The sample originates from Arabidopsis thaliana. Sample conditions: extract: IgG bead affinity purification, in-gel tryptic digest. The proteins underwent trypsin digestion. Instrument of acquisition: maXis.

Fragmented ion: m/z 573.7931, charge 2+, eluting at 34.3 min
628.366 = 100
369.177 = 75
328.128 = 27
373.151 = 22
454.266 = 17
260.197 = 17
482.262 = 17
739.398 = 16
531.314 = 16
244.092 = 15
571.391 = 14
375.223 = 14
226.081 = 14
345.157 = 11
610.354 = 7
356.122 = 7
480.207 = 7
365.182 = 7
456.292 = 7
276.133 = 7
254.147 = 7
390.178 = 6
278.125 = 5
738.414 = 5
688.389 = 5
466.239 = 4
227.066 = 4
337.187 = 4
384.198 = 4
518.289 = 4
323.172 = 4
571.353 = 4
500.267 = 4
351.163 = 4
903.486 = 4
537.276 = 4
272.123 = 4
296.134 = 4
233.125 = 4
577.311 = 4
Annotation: {"226.081": "b2-H2O", "227.066": "b2-NH3", "244.092": "b2", "260.197": "y2", "272.123": "internal GVD", "276.133": "internal FQ", "369.177": "internal PGVD", "373.151": "b3-H2O", "375.223": "y3", "390.178": "internal NFQ", "482.262": "internal PGVDI", "500.267": "y9-H2O++", "531.314": "y5", "610.354": "y6-H2O", "628.366": "y6", "738.414": "y7-H2O", "739.398": "y7-NH3", "903.486": "y8"}
Best match: ENFQPGVDIK
Assignment confidence: 0.99
Alternative assignments: none in contention
Modified residues: none | Explained intensity: 68% | Backbone bonds with an ion: 5 of 9 | Precursor neutral mass: 1145.572 Da | Residues whose order the peaks leave open: E1-N2, F3-Q4, G6-V7, I9-K10